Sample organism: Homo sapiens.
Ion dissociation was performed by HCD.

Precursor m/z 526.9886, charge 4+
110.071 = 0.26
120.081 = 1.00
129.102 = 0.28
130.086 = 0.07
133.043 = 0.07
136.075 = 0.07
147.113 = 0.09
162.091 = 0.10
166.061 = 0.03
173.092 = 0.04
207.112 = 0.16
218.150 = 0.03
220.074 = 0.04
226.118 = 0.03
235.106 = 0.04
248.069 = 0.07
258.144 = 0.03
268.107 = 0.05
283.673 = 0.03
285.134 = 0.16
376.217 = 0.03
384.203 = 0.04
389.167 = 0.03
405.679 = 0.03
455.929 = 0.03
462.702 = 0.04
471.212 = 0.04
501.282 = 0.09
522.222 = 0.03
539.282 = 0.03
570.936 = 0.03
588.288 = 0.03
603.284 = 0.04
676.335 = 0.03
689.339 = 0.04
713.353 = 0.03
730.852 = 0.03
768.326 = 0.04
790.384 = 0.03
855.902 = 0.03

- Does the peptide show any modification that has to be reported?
  Yes. The peptide carries the following: carbamidomethylation on C3 and oxidation on M6.

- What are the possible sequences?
  FSC(+57.02)SVM(+15.99)HEALHNHYTQK
Match probability: 0.99

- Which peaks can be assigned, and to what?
  110.071 immonium H, 120.081 immonium F, 129.102 y1-H2O, 130.086 y1-NH3, 133.043 immonium C(cam), 136.075 immonium Y, 147.113 y1, 207.112 a2, 220.074 internal SC(+57.02)-CO, 226.118 y5³⁺, 235.106 b2, 248.069 internal SC(+57.02), 258.144 y2-NH3, 376.217 y3, 389.167 internal HNH, 539.282 y4, 570.936 y14³⁺, 676.335 y5, 689.339 y11²⁺, 790.384 y6, 855.902 y14²⁺

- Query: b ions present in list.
  b2.

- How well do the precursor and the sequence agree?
  The expected m/z is 526.9886, making the error -0.1 ppm.

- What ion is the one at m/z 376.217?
  What appears at m/z 376.217 is y3, namely the last 3 residues (TQK), charge 1+.